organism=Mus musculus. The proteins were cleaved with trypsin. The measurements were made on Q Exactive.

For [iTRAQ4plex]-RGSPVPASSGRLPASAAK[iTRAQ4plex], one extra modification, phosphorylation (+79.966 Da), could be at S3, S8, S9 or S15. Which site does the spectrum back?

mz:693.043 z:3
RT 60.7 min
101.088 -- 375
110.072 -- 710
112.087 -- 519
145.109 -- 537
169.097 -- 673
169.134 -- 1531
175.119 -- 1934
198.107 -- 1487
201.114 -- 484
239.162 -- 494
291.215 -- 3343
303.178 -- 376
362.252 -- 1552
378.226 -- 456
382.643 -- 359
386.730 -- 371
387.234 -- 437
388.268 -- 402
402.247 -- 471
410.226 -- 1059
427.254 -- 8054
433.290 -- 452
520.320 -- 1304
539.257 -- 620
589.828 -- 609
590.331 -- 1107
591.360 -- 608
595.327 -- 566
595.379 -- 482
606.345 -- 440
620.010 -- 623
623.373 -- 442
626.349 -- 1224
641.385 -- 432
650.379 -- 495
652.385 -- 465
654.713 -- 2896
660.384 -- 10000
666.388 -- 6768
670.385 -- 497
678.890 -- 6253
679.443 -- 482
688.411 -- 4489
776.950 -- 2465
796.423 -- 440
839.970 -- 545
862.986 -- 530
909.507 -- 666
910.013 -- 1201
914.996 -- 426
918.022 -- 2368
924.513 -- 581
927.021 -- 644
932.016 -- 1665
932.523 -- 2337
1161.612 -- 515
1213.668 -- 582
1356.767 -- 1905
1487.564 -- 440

site: S3 | peptide: [iTRAQ4plex]-RGS[Phospho]PVPASSGRLPASAAK[iTRAQ4plex]. Compatible with y13^2 at 678.890, y15^2 at 776.950 and y13 at 1356.767: S3. Not compatible: S8. Supporting ion data: y13^2 at 678.890, y15^2 at 776.950 and y13 at 1356.767. Fit: S3, not S9. S3 accounts for y13^2 at 678.890, y6 at 688.411 and y15^2 at 776.950, which S15 cannot do.

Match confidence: secure, 99%
Matched peaks: 660.384 [precursor-H3PO4^3], 427.254 [b3-H3PO4], 678.890 [y13^2], 688.411 [y6], 291.215 [y1], 776.950 [y15^2], 1356.767 [y13], 362.252 [y2], 520.320 [y4], 169.097 [int PA], 589.828 [b11-H3PO4^2], 591.360 [y5], 839.970 [y17-H3PO4^2], 145.109 [cleaved tag], 112.087 [imm R-NH3], 433.290 [y3], 623.373 [b5-H3PO4]